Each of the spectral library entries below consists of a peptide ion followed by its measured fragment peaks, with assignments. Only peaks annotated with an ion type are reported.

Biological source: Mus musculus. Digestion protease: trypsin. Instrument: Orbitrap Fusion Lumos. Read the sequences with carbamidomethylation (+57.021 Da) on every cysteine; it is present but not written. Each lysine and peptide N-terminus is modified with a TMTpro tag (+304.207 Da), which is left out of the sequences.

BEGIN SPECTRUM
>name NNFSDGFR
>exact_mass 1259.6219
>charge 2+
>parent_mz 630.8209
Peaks
112.087:6 imm(R-NH3);
120.081:32 imm(F);
158.093:13 y1-NH3;
175.120:39 y1;
305.166:4 y2-NH3;
322.188:2 y2;
349.153:2 internal NFS;
362.188:6 y3-NH3;
379.211:100 y3;
419.258:6 b1;
477.211:4 y4-NH3;
494.236:3 y4;
505.308:2 a2;
533.303:13 b2;
564.241:3 y5-NH3;
581.272:4 y5;
652.379:4 a3;
680.372:5 b3;
711.311:2 y6-NH3;
728.335:6 y6;
825.357:6 y7-NH3;
842.382:5 y7;
865.414:4 b5-NH3;
882.430:9 b5
END SPECTRUM
Chance of being right: 99%

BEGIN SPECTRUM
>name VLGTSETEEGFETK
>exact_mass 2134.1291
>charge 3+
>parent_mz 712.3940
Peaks
102.055:47 imm(E);
120.081:95 imm(F);
177.104:19 internal GF-CO;
205.098:14 internal GF;
213.088:25 internal ET-H2O;
231.098:22 internal ET;
305.216:32 cleaved tag;
376.289:14 a1;
404.284:72 b1;
451.321:100 y1;
517.368:36 b2;
552.373:84 y2;
574.390:36 b3;
647.444:11 a4;
657.423:21 b4-H2O;
663.403:29 y3-H2O;
675.436:58 b4;
681.413:55 y3;
744.462:23 b5-H2O;
762.472:39 b5;
885.513:15 y5;
891.519:39 b6;
974.553:14 b7-H2O
END SPECTRUM
Chance of being right: 90%

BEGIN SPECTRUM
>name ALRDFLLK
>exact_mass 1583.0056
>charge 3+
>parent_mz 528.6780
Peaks
120.081:100 imm(F);
305.217:36 cleaved tag;
323.226:26 b3^2+;
376.252:19 b1;
380.738:13 b4^2+;
451.322:55 y1;
454.276:6 b5^2+;
489.336:13 b2;
564.408:28 y2;
645.427:25 b3;
743.441:40 b4-NH3;
890.514:17 b5-NH3
END SPECTRUM
Chance of being right: 99%

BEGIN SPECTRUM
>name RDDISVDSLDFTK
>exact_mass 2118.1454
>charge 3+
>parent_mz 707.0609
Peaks
120.082:53 imm(F);
305.217:34 cleaved tag;
346.190:30 b3^2+;
446.246:14 b5^2+;
451.321:100 y1;
461.308:14 b1;
552.371:40 y2;
553.295:51 b7^2+;
587.813:16 b8-H2O^2+;
596.820:15 b8^2+;
597.316:17 b8^2+ isotope;
691.379:24 b3;
699.436:28 y3;
710.866:22 b10^2+;
711.372:30 b10^2+ isotope;
814.456:14 y4;
891.488:13 b5;
1105.597:26 b7
END SPECTRUM
Chance of being right: 99%